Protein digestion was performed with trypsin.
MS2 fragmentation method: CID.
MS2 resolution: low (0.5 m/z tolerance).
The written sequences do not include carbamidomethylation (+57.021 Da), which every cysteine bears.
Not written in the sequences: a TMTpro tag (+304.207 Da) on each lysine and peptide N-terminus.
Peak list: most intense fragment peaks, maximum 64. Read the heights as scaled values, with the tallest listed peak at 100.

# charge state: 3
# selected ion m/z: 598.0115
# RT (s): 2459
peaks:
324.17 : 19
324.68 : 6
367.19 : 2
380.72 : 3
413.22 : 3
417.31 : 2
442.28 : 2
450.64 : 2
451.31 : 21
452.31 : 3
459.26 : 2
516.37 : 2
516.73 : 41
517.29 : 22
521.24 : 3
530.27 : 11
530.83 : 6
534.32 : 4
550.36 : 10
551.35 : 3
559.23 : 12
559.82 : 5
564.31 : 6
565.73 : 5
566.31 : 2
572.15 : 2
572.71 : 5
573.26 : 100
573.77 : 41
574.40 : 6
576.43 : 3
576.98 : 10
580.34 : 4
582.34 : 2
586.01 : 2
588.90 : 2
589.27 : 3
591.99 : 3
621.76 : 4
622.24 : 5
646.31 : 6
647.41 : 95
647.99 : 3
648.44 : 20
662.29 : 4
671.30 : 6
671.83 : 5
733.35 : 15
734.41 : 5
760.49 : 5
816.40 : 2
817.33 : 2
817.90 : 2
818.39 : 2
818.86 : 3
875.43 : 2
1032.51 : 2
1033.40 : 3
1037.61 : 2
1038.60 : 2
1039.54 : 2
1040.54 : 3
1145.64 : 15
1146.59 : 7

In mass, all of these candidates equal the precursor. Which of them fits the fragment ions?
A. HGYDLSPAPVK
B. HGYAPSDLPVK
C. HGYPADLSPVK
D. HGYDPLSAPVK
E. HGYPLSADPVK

B - HGYAPSDLPVK. How many b and y ions does each candidate match? 11 for A, 20 for B, 15 for C, 11 for D and 14 for E.

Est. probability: 0.99
Identified fragments: 451.31 [y1], 550.36 [y2], 647.41 [y3], 324.17 [y3^2], 760.49 [y4], 380.72 [y4^2], 530.27 [y7^2], 565.73 [y8^2], 442.28 [b1], 662.29 [b3], 733.35 [b4], 459.26 [b6^2], 1032.51 [b7], 516.73 [b7^2], 1145.64 [b8], 573.26 [b8^2], 621.76 [b9^2], 671.30 [b10^2], 452.31 [y1 M+1], 551.35 [y2 M+1], 734.41 [b4 M+1], 1146.59 [b8 M+1]